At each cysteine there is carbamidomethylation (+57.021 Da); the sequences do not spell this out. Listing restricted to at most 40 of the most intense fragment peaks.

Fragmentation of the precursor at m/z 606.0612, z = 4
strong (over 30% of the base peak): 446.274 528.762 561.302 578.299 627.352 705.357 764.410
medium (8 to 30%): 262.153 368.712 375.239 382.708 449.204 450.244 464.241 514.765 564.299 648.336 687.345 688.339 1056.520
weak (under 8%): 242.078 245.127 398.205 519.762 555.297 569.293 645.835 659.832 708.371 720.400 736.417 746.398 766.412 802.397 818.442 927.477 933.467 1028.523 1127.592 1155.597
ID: LLREDHYEVYGLDIGSDAISR
ID confidence: very strong, 99%
Lower-ranked matches: none close
Modified residues: none | Calculated monoisotopic mass: 2420.1972 Da | Error: +7.6 ppm | Cleavages seen: 15 of 20 | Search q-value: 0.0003 | Precursor neutral mass: 2420.216 Da | Order taken from the database: L1-D5, S20-R21
Fragment annotation: 528.762 = b8^2 | 705.357 = y7 | 446.274 = y4 | 764.410 = b6 | 627.352 = b5 | 561.302 = y5 | 578.299 = b9^2 | 648.336 = y6 | 688.339 = b11^2 | 382.708 = b6^2 | 464.241 = b7^2 | 1056.520 = b8 | 375.239 = y3 | 687.345 = y7-18 | 449.204 = int. EVYG | 262.153 = y2 | 802.397 = b13^2 | 736.417 = a6 | 818.442 = y8 | 927.477 = b7 | 1028.523 = a8 | 1155.597 = b9 | 933.467 = y9 | 746.398 = b6-18 | 1127.592 = a9 | 519.762 = b8-18^2 | 569.293 = b9-18^2 | 659.832 = b10^2 | 245.127 = y2-17

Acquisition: Proteolysis was carried out with trypsin.